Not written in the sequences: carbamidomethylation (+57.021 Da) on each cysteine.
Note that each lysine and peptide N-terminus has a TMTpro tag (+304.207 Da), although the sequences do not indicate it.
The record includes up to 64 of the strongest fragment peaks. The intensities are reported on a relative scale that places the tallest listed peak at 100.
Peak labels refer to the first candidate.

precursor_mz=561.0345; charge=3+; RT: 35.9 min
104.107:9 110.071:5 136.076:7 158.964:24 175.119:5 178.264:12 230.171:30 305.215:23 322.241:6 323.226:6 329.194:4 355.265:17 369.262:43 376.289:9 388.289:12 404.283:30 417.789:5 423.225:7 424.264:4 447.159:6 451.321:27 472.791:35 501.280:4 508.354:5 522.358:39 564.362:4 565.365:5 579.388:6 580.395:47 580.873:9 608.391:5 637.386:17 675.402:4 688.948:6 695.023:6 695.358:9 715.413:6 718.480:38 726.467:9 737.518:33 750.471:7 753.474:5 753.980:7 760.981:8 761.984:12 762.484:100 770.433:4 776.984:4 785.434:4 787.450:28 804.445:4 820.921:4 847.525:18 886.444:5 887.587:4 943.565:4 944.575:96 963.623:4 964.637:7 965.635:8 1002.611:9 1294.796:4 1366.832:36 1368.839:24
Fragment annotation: 451.32 y1+, 522.36 y2+, 637.39 y3+, 750.47 y4+, 847.53 y5+, 424.26 y5++, 944.58 y6+, 472.79 y6++, 737.52 b1+, 369.26 b1++, 417.79 b2++, 423.23 internal-PPLD, 305.22 whole tag
Candidates, best first:
1) KPPLDAK - high, 99%
Modified residues: only the fixed ones | Theoretical neutral mass: 1680.0756 Da | Precursor mass error: +3.6 ppm | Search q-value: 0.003 | Precursor neutral mass: 1680.082 Da | Stretches of unproven order: none

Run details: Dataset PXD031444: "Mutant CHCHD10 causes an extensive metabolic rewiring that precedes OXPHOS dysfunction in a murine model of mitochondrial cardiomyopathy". Taxonomy: Mus musculus. The sample: material: heart. Peptides were produced with trypsin as the protease. For these measurements the instrument was Orbitrap Fusion Lumos and fragmentation was done by HCD.